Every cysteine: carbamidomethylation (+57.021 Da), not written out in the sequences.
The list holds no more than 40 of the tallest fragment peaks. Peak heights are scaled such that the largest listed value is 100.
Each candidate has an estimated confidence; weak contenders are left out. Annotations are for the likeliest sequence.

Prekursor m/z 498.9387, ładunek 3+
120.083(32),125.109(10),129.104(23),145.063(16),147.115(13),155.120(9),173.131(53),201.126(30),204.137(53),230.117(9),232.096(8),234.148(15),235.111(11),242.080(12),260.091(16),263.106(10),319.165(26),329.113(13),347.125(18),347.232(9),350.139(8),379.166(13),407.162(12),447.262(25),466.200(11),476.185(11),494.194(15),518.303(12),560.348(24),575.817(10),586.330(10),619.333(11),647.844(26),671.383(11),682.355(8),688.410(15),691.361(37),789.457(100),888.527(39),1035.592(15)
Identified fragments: y1 = 147.115 | y2 = 204.137 | y3 = 319.165 | y4 = 447.262 | y5 = 560.348 | y6 = 688.410 | y7 = 789.457 | y8 = 888.527 | y9 = 1035.592 | y9^2+ = 518.303 | y10^2+ = 575.817 | y11^2+ = 619.333 | y12^2+ = 647.844 | y13^2+ = 691.361 | b2 = 201.126 | y1-H2O = 129.104 | y6-NH3 = 671.383 | y13-H2O^2+ = 682.355 | a2 = 173.131 | internal SG = 145.063 | internal TQ = 230.117 | internal SGS = 232.096 | internal DF-CO = 235.111 | internal GSD-H2O = 242.080 | internal GSD = 260.091 | internal DF = 263.106 | internal SGSD = 347.125 | internal SDF = 350.139 | internal GSDF = 407.162 | Imm-F = 120.083
Matches:
- LSGSDFVTQLKDGK | 99%
Molecular formula: C65H107N17O23; Monoisotopic mass: 1493.7726 Da; Precursor error: +14.5 ppm; Matched intensity: 86%; Taxon: Carnobacterium divergens; Neutral mass: 1493.794 Da

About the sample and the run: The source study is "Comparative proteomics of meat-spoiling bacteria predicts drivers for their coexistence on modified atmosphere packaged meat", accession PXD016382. Experimental condition: material: bacterial cells; medium: meat simulation medium; time: exponential growth phase. Digestion: trypsin. The peptide ions were fragmented by HCD; the mass spectrometer was Q Exactive HF-X.